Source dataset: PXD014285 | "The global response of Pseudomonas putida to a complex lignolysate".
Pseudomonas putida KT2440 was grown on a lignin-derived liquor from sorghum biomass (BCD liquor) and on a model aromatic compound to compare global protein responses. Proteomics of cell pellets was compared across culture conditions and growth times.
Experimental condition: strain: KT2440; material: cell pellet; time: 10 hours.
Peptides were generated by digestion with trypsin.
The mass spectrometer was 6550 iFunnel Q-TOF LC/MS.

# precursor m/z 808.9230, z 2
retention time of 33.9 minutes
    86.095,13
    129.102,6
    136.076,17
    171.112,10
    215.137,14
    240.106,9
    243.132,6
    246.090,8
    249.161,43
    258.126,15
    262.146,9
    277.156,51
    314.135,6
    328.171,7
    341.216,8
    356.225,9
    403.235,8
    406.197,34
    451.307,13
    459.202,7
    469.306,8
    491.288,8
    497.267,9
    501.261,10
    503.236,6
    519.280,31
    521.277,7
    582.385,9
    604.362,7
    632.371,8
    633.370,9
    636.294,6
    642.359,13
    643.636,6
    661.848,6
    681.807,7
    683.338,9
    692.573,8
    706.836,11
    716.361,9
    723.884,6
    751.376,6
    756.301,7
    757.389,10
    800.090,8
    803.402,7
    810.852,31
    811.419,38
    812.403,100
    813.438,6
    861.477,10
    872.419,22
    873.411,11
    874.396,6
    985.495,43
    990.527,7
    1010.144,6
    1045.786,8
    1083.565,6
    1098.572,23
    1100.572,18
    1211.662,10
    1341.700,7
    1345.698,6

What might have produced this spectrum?
LYEIIIDDPAEVAR, confident, 99%

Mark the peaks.
imm. L/I 86.095
imm. Y 136.076
a2 249.161
b2 277.156
b3 406.197
internal EIII 469.306
a4 491.288
b4 519.280
b5 632.371
y6 642.359
y12-18^2+ 661.848
y7 757.389
y8 872.419
y9 985.495
y10 1098.572
y11 1211.662

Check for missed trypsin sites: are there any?
No missed cleavages.

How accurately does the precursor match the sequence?
Calculation gives m/z 808.9301, hence an error of -8.8 ppm.

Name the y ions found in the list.
y6, y7, y8, y9, y10 and y11.

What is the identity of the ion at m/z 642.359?
Identity of m/z 642.359: y6 - the last 6 residues (PAEVAR), charge 1+.